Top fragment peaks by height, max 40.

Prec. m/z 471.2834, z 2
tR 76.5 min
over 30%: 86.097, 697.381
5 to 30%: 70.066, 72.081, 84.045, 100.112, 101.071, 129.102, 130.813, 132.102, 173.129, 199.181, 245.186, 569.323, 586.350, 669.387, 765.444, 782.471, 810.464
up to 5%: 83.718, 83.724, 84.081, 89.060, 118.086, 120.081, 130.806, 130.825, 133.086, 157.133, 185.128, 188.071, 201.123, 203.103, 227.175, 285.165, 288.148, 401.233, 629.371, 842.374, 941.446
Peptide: MRLPAQLL
Confidence in the match: 99%
Mods: none; Elemental formula: C42H76N12O10S; Monoisotopic mass: 940.5528 Da; Share of listed intensity explained: 70%; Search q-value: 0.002; Residues whose order the peaks leave open: M1-R2, P4-A5
Fragment annotation:
* 70.066 = P immonium
* 84.045 = Q-NH3 immonium
* 86.097 = L/I immonium
* 101.071 = Q immonium
* 132.102 = y1
* 227.175 = y2-H2O
* 245.186 = y2
* 285.165 = b5++
* 288.148 = b2
* 401.233 = b3
* 569.323 = b5
* 669.387 = a6
* 697.381 = b6
* 782.471 = a7
* 810.464 = b7

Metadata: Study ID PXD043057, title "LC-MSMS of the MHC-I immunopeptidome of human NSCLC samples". Derived from Homo sapiens. Recorded for this sample: material: lung tumor tissue; clinical group: non-small cell lung carcinoma; extract: MHC class I immunoprecipitation (W6/32), eluted peptides. These peptides were analyzed without prior protease digestion. The mass spectrometer was orbitrap.